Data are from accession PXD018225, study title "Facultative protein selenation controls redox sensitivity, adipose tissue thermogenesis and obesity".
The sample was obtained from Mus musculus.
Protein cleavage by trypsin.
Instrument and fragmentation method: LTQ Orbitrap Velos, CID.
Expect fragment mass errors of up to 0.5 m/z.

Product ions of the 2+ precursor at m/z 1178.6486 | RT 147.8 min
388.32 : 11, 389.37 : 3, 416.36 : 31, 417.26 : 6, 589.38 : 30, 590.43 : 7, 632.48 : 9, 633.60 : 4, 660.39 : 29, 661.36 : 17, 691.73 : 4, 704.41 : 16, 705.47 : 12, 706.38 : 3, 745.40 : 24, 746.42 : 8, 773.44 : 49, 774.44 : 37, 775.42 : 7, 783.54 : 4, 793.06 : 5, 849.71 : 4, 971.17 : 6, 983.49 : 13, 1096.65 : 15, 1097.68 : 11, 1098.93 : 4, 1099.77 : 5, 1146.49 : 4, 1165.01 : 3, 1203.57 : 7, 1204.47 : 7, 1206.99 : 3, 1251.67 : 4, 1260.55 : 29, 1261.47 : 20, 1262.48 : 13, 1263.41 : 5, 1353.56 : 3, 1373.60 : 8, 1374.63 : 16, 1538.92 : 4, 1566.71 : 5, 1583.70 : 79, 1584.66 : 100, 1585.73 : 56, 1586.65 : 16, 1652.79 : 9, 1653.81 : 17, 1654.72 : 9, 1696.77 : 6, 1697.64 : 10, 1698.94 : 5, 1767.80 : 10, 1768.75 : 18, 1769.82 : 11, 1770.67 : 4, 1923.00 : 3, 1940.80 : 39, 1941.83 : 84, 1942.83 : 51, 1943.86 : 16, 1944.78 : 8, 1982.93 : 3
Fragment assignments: 589.38 [y5]; 704.41 [y6 +D]; 1146.49 [y9 +C[Nethylmaleimide]VD]; 1203.57 [y10 +G]; 1260.55 [y11 +G]; 1373.60 [y12 +L]; 1583.70 [y14 +PL]; 1696.77 [y15 +L]; 1940.80 [y17 +PF]; 971.17 [y17^2]; 416.36 [b2 +[TMT6plex]-SV]; 660.39 [b4 +PF]; 773.44 [b5 +L]; 983.49 [b7 +PL]; 1096.65 [b8 +L]; 1652.79 [b13]; 1767.80 [b14 +D]; 1566.71 [y14-NH3]; 783.54 [y14-H2O^2]; 1923.00 [y17-H2O]; 388.32 [a2]; 632.48 [a4]; 745.40 [a5]; 417.26 [b2 13C]; 590.43 [y5 13C]; 1097.68 [b8 13C]; 1261.47 [y11 13C]
Top candidate: [TMT6plex]-SVPFLPLLGGC[Nethylmaleimide]VDDTILSR
Conf.: 99%
PTMs: a TMT 6/10/11-plex tag on the N-terminus and N-ethylmaleimide on C11; Molecular formula: C104[13C]4H175N24[15N]O31S; Monoisotopic mass: 2355.2711 Da; Intensity explained: 45%; Cleavages seen: 9 of 18; Taxon: Mus musculus